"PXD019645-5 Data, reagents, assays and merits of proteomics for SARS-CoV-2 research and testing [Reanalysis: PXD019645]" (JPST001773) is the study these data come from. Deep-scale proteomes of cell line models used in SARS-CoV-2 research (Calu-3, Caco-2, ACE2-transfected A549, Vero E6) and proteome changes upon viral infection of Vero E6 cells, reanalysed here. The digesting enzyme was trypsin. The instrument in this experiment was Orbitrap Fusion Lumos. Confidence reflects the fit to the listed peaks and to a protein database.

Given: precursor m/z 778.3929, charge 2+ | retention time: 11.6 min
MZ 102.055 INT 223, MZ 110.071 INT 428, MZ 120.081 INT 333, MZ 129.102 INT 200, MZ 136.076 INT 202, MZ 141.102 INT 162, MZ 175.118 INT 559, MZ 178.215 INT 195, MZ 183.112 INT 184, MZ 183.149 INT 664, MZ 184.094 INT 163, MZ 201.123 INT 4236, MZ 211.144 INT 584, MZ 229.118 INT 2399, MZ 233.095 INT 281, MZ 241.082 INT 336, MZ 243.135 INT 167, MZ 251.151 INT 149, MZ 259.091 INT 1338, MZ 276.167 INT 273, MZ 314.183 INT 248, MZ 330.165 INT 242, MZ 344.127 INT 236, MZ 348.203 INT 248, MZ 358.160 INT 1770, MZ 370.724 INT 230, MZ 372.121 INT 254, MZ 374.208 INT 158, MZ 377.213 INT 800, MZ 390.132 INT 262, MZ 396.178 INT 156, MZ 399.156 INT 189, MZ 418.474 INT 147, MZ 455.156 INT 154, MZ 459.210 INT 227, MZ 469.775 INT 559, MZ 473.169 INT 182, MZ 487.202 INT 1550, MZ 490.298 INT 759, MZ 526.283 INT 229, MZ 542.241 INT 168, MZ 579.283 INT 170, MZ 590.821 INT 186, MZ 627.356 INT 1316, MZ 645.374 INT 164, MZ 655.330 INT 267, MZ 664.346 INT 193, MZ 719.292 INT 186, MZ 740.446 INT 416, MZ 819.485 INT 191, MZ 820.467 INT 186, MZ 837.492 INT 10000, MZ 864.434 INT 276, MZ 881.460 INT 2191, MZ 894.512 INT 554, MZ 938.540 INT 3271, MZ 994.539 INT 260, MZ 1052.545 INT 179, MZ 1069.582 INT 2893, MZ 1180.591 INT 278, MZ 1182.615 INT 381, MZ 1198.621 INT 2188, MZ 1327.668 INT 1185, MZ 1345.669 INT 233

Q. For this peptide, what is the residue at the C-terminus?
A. It is arginine (R).

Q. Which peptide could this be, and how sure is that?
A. DLEEMTPLHLTTR, confident, 99%

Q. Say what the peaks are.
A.
* 102.055 = imm(E)
* 110.071 = imm(H)
* 175.118 = y1
* 183.149 = int PL-CO
* 201.123 = a2
* 211.144 = int PL
* 229.118 = b2
* 233.095 = int MT
* 241.082 = int EE-H2O
* 243.135 = int LE
* 251.151 = int LH
* 259.091 = int EE
* 276.167 = y2
* 330.165 = a3
* 348.203 = int PLH
* 358.160 = b3
* 370.724 = y6 2+
* 372.121 = int EEM-H2O
* 377.213 = y3
* 390.132 = int EEM
* 459.210 = a4
* 469.775 = y8 2+
* 487.202 = b4
* 490.298 = y4
* 526.283 = y9-H2O 2+
* 627.356 = y5
* 655.330 = y11-H2O 2+
* 719.292 = b6
* 740.446 = y6
* 819.485 = y7-H2O
* 820.467 = y7-NH3
* 837.492 = y7
* 938.540 = y8
* 1052.545 = y9-NH3
* 1069.582 = y9
* 1198.621 = y10
* 1327.668 = y11

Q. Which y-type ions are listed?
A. y1, y2, y3, y4, y5, y6, y7, y8, y9, y10 and y11.

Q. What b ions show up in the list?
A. b2, b3, b4 and b6.

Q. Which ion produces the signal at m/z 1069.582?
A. m/z 1069.582 = y9; the last 9 residues (MTPLHLTTR), charge 1+.